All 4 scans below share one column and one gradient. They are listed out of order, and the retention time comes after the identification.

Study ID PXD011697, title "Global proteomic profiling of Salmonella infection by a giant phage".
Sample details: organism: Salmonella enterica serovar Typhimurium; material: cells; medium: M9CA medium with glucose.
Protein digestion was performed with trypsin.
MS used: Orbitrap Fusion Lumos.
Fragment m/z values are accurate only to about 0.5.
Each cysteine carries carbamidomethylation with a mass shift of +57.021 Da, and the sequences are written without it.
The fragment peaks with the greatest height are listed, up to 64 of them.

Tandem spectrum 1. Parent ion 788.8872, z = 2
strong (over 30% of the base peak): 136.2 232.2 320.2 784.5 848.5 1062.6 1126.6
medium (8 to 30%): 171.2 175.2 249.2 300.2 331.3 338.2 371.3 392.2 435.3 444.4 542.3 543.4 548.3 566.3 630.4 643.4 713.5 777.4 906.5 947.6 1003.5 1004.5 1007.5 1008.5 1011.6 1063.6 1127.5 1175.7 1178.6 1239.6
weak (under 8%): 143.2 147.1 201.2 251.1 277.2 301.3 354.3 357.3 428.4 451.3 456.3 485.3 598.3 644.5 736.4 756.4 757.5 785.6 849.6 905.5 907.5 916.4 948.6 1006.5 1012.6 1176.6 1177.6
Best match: SSYLDYAM[Oxidation]SVIVGR
Conf.: almost certain
Also possible: -
Interpreted peaks:
- 136.2: imm. Y
- 147.1: a2
- 175.2: b2 or y1
- 232.2: y2
- 320.2: b3-H2O
- 331.3: y3
- 338.2: b3
- 444.4: y4
- 451.3: b4
- 543.4: y5
- 548.3: b5-H2O
- 566.3: b5
- 630.4: y6
- 736.4: y13-H2O++
- 777.4: y7
- 848.5: y8
- 849.6: y8 isotope
- 1006.5: a9
- 1011.6: y9
- 1012.6: y9 isotope
- 1126.6: y10
- 1127.5: y10 isotope
- 1239.6: y11
tR = 83.3 min

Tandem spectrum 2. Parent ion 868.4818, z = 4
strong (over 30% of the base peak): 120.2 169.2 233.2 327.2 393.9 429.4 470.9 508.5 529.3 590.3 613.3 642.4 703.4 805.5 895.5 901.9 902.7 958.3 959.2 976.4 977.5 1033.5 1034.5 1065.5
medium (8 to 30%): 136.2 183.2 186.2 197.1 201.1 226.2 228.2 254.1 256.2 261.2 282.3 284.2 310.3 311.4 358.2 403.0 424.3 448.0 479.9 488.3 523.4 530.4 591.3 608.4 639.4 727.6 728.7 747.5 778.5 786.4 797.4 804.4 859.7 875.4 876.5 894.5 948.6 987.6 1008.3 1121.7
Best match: RM[Oxidation]GSAALTATGPVLNVLPLAVNLHATEDLPTLAK
Conf.: almost certain
Also possible: -
Interpreted peaks:
- 201.1: y2-NH3
- 403.0: b8++
- 529.3: y5
- 590.3: b6
- 639.4: y18+++
- 642.4: y6
- 703.4: b7
- 778.5: b16++
- 786.4: b8-H2O
- 804.4: b8
- 875.4: b9
- 901.9: y17++
- 958.3: y18++
- 976.4: b10
- 977.5: b10 isotope
- 987.6: y9
- 1008.3: y19++
- 1033.5: b11
- 1034.5: b11 isotope
- 1065.5: y20++
- 1121.7: y21++
tR = 104.2 min

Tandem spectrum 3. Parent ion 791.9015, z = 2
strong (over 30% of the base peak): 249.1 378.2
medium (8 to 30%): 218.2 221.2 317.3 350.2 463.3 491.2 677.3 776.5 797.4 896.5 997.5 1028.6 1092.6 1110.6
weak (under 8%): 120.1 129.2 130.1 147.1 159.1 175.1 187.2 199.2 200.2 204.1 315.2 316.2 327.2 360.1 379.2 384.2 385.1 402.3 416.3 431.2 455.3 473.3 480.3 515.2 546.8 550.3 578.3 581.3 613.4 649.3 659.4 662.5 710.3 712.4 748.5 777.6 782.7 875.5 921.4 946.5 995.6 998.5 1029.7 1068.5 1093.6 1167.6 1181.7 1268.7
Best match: [Gln->pyro-Glu]-QHELPAM[Oxidation]DFVVVAK
Conf.: almost certain
Also possible: -
Interpreted peaks:
- 120.1: imm. F
- 129.2: y1-H2O
- 147.1: y1
- 200.2: y2-H2O
- 218.2: y2
- 221.2: a2
- 249.1: b2
- 317.3: y3
- 350.2: a3
- 360.1: b3-H2O
- 378.2: b3
- 379.2: b3 isotope
- 416.3: y4
- 463.3: a4
- 473.3: b4-H2O
- 491.2: b4
- 546.8: y10++
- 659.4: b6
- 662.5: y6
- 921.4: b8
- 995.6: y9
- 1068.5: b9
- 1092.6: y10
- 1093.6: y10 isotope
- 1167.6: b10
tR = 65.2 min

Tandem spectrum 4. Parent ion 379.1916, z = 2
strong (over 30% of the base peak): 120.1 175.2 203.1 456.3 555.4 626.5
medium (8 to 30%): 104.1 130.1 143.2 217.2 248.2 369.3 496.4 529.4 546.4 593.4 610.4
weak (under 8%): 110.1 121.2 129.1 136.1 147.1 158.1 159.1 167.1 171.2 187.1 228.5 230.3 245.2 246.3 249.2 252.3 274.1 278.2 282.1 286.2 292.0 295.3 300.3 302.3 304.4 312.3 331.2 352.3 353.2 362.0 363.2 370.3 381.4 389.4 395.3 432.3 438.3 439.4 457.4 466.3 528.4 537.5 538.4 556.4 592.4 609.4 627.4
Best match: MAVSGHR
Conf.: almost certain
Also possible: -
Interpreted peaks:
- 110.1: imm. H
- 158.1: y1-NH3
- 175.2: y1
- 203.1: b2
- 274.1: a3
- 302.3: b3
- 312.3: y2
- 369.3: y3
- 438.3: y4-H2O
- 456.3: y4
- 457.4: y4 isotope
- 538.4: y5-NH3
- 555.4: y5
- 556.4: y5 isotope
- 609.4: y6-NH3
- 626.5: y6
- 627.4: y6 isotope
tR = 28.6 min